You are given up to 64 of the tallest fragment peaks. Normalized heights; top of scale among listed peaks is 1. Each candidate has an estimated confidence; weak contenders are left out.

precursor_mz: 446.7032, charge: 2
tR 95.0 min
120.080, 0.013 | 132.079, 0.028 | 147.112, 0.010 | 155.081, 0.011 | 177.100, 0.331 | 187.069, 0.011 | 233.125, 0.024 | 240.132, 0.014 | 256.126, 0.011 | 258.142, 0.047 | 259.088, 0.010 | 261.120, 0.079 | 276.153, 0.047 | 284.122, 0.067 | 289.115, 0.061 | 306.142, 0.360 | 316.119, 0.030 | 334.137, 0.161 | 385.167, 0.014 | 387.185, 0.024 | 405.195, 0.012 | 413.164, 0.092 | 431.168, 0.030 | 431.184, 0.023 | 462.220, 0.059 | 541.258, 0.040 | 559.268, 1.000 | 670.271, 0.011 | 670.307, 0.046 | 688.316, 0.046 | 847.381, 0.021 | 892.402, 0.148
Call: [Carbamidomethyl]-FEPGEEK
Estimated probability: 0.90
Close rivals: none
Calculated mass: 891.3974 Da
Precursor error: -6.2 ppm
Share of listed intensity explained: 88%
Cleavages seen: 6 of 6
Protein's organism: Helicobacter pylori
Measured neutral mass: 891.392 Da
Assigned peaks: 559.27 [y5]; 306.14 [a2]; 177.10 [a1]; 334.14 [b2]; 892.40 [prec]; 413.16 [internal EPGE]; 284.12 [internal EPG]; 462.22 [y4]; 276.15 [y2]; 258.14 [y2-H2O]; 670.31 [y6-H2O]; 688.32 [y6]; 541.26 [y5-H2O]; 387.19 [y3-H2O]; 431.18 [b3]; 120.08 [F immonium]; 405.20 [y3]; 187.07 [internal GE]; 155.08 [internal PG]; 147.11 [y1]

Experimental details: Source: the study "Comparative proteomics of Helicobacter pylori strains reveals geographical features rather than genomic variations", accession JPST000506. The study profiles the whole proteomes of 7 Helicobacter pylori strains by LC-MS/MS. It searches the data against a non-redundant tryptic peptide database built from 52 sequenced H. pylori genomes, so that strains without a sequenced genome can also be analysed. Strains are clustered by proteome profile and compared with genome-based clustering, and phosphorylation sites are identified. Recorded for this sample: organism: Helicobacter pylori. Protease: trypsin.